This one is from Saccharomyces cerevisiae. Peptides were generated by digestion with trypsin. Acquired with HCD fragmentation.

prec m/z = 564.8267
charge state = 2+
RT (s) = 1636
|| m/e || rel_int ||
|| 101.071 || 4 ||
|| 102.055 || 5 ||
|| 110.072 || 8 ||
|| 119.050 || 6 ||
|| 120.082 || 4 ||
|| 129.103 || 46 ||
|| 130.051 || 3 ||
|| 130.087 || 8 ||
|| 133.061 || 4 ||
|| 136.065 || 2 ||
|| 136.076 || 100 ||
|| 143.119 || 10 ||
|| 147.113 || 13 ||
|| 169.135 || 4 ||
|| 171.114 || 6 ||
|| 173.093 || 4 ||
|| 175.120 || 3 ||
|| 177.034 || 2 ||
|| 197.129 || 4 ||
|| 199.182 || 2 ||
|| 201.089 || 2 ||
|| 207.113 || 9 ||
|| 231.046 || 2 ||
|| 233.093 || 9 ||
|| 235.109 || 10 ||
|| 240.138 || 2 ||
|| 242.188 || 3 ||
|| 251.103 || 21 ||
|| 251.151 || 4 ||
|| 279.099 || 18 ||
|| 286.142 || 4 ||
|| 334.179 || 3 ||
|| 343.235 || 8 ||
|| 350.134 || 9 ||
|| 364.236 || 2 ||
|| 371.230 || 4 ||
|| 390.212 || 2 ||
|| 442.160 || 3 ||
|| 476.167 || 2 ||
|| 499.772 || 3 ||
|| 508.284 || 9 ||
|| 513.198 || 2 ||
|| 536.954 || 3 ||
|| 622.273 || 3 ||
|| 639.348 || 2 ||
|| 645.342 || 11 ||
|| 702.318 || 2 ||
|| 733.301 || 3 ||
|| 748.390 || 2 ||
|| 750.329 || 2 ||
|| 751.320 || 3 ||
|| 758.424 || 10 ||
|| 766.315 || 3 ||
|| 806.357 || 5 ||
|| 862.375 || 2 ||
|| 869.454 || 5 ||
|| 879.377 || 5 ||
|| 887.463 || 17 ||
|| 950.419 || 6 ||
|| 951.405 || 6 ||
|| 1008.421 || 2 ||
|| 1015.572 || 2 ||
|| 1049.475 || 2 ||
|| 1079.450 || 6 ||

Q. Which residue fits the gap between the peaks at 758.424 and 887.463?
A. Between the peaks lies a gap of 129.039, matching glutamate (E), for which the residue mass is 129.043.

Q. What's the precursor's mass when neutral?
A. 1127.639 Da, the result of (m/z minus 1.00728) times 2.

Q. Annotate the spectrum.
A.
  147.11 y(1) +K
  390.21 y(3) +GW
  645.34 y(6) +GPT
  758.42 y(7) +L
  887.46 y(8) +E
  1015.57 y(9) +K
  508.28 y(9) 2+
  242.19 b(2) +IK
  371.23 b(3) +E
  129.10 y(1)-H2O
  130.09 y(1)-NH3
  869.45 y(8)-H2O
  499.77 y(9)-NH3 2+
  343.24 a(3)
  102.06 immonium E

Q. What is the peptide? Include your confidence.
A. IKELGPTGWK - 99%

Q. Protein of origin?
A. Large ribosomal subunit protein bL28m (MRPL24, P36525), residues 144 to 153.